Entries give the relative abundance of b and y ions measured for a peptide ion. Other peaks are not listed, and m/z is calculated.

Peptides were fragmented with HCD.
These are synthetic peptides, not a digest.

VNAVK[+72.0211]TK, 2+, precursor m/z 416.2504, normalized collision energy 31
m=618.382 i=100 (y5)
m=448.277 i=95 (y3)
m=732.425 i=82 (y6)
m=214.119 i=60 (b2)
m=547.345 i=45 (y4)
m=248.160 i=31 (y2)
m=285.156 i=25 (b3)
m=147.113 i=8 (y1)
m=274.176 i=4 (y4^2)
m=584.340 i=1 (b5)
m=384.224 i=1 (b4)

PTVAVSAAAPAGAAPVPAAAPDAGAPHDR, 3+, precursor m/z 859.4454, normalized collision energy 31
m=1245.597 i=100 (y13)
m=935.433 i=74 (y9)
m=768.425 i=38 (b9)
m=623.302 i=38 (y13^2)
m=175.119 i=36 (y1)
m=369.213 i=35 (b4)
m=1441.718 i=30 (y15)
m=723.353 i=23 (y7)
m=697.388 i=22 (b8)
m=524.258 i=21 (y4)
m=1135.611 i=18 (b14)
m=468.220 i=16 (y9^2)
m=1006.470 i=16 (y10)
m=298.176 i=15 (b3)
m=199.108 i=14 (b2)
m=626.351 i=12 (b7)
m=838.380 i=10 (y8)
m=652.316 i=10 (y6)
m=468.282 i=9 (b5)
m=1148.544 i=9 (y12)
m=672.836 i=8 (y14^2)
m=595.295 i=7 (y5)
m=290.146 i=6 (y2)
m=904.956 i=5 (y20^2)
m=820.911 i=5 (y18^2)
m=993.536 i=4 (b12)
m=503.739 i=3 (y10^2)
m=555.314 i=3 (b6)
m=362.180 i=3 (y7^2)
m=419.694 i=2 (y8^2)
m=1640.814 i=2 (y18)
m=721.363 i=2 (y15^2)
m=1331.732 i=2 (b16)
m=1512.755 i=1 (y16)
m=539.257 i=1 (y11^2)
m=1189.614 i=1 (y27^2)
m=1641.896 i=1 (b20)
m=1583.792 i=1 (y17)
m=1808.904 i=1 (y20)
m=1344.666 i=1 (y14)
m=1232.663 i=1 (b15)

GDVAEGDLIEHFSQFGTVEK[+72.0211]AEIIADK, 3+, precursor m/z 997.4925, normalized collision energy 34
m=272.124 i=100 (b3)
m=333.177 i=83 (y3)
m=759.425 i=69 (y7)
m=446.261 i=65 (y4)
m=1088.583 i=61 (y9)
m=147.113 i=61 (y1)
m=262.140 i=41 (y2)
m=959.541 i=37 (y8)
m=688.388 i=36 (y6)
m=343.161 i=33 (b4)
m=559.345 i=25 (y5)
m=1136.522 i=22 (b11)
m=1492.789 i=20 (y13)
m=1187.652 i=19 (y10)
m=1645.749 i=17 (b15)
m=1283.590 i=16 (b12)
m=173.056 i=9 (b2)

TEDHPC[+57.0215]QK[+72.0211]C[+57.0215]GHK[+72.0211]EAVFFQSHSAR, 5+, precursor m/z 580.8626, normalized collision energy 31
m=557.279 i=100 (y5)
m=175.119 i=80 (y1)
m=470.247 i=63 (y4)
m=490.241 i=38 (y8^2)
m=739.323 i=29 (b17^3)
m=231.098 i=26 (b2)
m=685.338 i=22 (y6)
m=483.183 i=22 (b4)
m=235.627 i=22 (y4^2)
m=279.143 i=19 (y5^2)
m=639.815 i=18 (y11^2)
m=333.188 i=17 (y3)
m=832.406 i=17 (y7)
m=979.474 i=17 (y8)
m=370.637 i=16 (b6^2)
m=229.117 i=12 (y6^3)
m=343.172 i=11 (y6^2)
m=539.271 i=10 (y13^3)
m=721.013 i=10 (y17^3)
m=608.254 i=7 (b14^3)
m=493.584 i=7 (y12^3)
m=739.873 i=4 (y12^2)
m=246.156 i=4 (y2)
m=1078.543 i=3 (y9)
m=961.412 i=3 (b15^2)
m=346.124 i=2 (b3)
m=1422.552 i=1 (b11)
m=916.928 i=1 (y15^2)
m=327.163 i=1 (y8^3)

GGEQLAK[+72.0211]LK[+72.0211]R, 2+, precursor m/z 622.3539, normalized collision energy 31
m=759.472 i=100 (y5)
m=872.556 i=59 (y6)
m=688.435 i=50 (y4)
m=175.119 i=47 (y1)
m=488.319 i=41 (y3)
m=372.151 i=36 (b4)
m=375.235 i=28 (y2)
m=244.093 i=24 (b3)
m=115.050 i=17 (b2)
m=1000.615 i=15 (y7)
m=485.235 i=14 (b5)
m=556.273 i=10 (b6)
m=756.389 i=9 (b7)
m=565.332 i=6 (y8^2)
m=436.782 i=5 (y6^2)
m=1069.589 i=2 (b9)
m=869.473 i=1 (b8)